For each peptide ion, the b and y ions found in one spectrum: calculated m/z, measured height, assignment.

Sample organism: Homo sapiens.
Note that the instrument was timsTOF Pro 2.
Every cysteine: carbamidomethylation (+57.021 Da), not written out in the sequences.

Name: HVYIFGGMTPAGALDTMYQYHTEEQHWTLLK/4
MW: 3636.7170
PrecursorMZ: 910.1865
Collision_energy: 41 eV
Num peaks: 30
330.679 392 b5^2
359.190 385 b6^2
387.700 607 b7^2
400.198 333 b3
453.221 592 b8^2
474.329 215 y4
503.744 621 b9^2
513.282 866 b4
587.789 407 b11^2
616.300 392 b12^2
660.350 155 b5
660.408 296 y5
711.362 155 y11^2
717.372 81 b6
774.393 999 b7
792.894 185 y12^2
816.398 155 b16^2
905.434 363 b8
938.455 74 y14^2
963.450 215 b18^2
1003.975 170 y15^2
1006.482 474 b9
1054.499 451 y16^2
1103.534 148 b10
1112.012 207 y17^2
1168.554 244 y18^2
1174.571 74 b11
1231.593 259 b12
1232.584 414 y20^2
1316.629 215 y22^2

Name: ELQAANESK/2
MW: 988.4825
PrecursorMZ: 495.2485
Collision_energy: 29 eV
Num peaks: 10
234.145 154 y2
243.134 128 b2
363.187 193 y3
371.193 121 b3
442.230 187 b4
477.230 344 y4
548.267 462 y5
619.305 999 y6
747.363 239 y7
860.447 102 y8

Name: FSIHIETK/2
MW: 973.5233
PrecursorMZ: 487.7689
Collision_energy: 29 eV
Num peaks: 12
235.108 338 b2
248.160 188 y2
348.192 353 b3
377.203 346 y3
485.251 984 b4
490.287 999 y4
598.335 646 b5
627.346 924 y5
727.377 90 b6
740.430 406 y6
827.462 443 y7
828.425 165 b7

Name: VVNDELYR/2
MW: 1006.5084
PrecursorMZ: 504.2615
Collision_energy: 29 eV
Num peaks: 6
313.187 322 b3
451.266 311 y3
580.309 569 y4
695.336 526 y5
809.379 999 y6
908.447 494 y7

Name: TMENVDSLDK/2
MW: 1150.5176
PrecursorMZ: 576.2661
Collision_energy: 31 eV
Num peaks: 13
233.095 450 b2
262.140 524 y2
362.138 512 b3
375.224 999 y3
462.256 712 y4
476.181 737 b4
575.249 524 b5
577.283 687 y5
676.351 475 y6
790.394 687 y7
890.392 762 b8
919.437 986 y8
1050.477 125 y9

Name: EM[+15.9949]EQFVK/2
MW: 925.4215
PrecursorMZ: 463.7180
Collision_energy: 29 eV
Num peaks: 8
246.181 999 y2
277.085 389 b2
393.250 537 y3
521.308 703 y4
534.186 462 b4
650.351 684 y5
780.323 444 b6
797.386 833 y6

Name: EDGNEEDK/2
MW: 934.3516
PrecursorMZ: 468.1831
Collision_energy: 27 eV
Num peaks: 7
262.140 999 y2
391.182 213 y3
520.225 553 y4
634.268 468 y5
674.226 510 b6
691.289 935 y6
806.316 850 y7

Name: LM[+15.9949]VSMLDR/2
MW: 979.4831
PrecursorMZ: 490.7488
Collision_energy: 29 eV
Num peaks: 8
261.127 862 b2
290.146 431 y2
360.195 764 b3
403.230 999 y3
534.270 920 y4
621.302 920 y5
720.371 470 y6
867.406 548 y7

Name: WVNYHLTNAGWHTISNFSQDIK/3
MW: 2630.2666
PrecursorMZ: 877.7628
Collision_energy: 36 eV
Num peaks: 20
260.197 421 y2
375.224 421 y3
400.198 631 b3
563.261 946 b4
590.314 754 y5
645.328 210 y11^2
700.320 193 b5
740.349 999 b12^2
766.878 789 y13^2
790.873 806 b13^2
813.404 350 b6
847.415 806 b14^2
890.931 999 b15^2
909.942 771 y16^2
938.458 368 y8
1035.014 841 y18^2
1051.542 929 y9
1116.545 771 y19^2
1152.589 631 y10
1156.553 701 b10